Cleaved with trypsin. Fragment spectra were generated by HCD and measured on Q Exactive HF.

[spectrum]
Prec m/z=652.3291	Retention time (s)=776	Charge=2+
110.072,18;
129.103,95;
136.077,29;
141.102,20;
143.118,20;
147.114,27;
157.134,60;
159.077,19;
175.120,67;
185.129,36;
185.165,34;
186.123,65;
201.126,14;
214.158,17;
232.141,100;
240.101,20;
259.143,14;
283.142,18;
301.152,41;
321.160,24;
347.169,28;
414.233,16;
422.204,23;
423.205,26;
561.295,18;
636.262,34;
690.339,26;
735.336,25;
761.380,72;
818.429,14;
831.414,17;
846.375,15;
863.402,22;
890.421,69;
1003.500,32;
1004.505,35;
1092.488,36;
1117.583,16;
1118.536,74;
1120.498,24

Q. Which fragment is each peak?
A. 175.120 (y(1) +R), 232.141 (y(2) +G), 347.169 (y(3) +N[Deamidated]), 561.295 (y(5) +TL), 690.339 (y(6) +E), 761.380 (y(7) +A), 890.421 (y(8) +E), 1003.500 (y(9) +L), 1118.536 (y(10) +D), 186.123 (b(2) +GK), 301.152 (b(3) +D), 414.233 (b(4) +L), 283.142 (b(3)-H2O), 1004.505 (y(9) 13C)

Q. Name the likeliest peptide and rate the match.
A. GKDLEAETLN[Deamidated]GR
Certainty: confident
Other contenders: none close

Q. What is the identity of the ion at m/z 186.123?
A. mz=186.123; ion=b(2); description=the first 2 residues (GK), charge 1+

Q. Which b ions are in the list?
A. b2, b3 and b4.